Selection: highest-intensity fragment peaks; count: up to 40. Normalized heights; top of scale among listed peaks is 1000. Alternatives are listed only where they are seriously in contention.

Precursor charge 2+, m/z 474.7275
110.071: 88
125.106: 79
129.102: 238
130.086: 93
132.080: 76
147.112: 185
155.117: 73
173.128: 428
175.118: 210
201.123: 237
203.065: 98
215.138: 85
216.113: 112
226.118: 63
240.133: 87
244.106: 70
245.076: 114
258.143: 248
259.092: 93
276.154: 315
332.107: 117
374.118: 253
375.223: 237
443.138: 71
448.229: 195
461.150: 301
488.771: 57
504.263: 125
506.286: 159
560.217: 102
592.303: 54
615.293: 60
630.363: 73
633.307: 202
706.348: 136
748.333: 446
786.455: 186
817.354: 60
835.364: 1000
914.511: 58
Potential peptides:
1. LSDEEVEK (0.99)
Mods: none
Theoretical neutral mass: 947.4448 Da
Bond coverage: 7 of 7
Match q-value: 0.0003
Measured neutral mass: 947.440 Da
Order not fixed by the main ion series: none
Peak assignments:
* 129.102 = y1-H2O
* 130.086 = y1-NH3
* 147.112 = y1
* 173.128 = a2
* 201.123 = b2
* 203.065 = SD internal
* 245.076 = DE internal
* 258.143 = y2-H2O
* 259.092 = EE internal
* 276.154 = y2
* 332.107 = SDE internal
* 374.118 = DEE internal
* 375.223 = y3
* 461.150 = SDEE internal
* 504.263 = y4
* 615.293 = y5-H2O
* 633.307 = y5
* 748.333 = y6
* 817.354 = y7-H2O
* 835.364 = y7

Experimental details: Protein digestion was performed with trypsin. The instrument in this experiment was Orbitrap Exploris 480; ions were fragmented by HCD.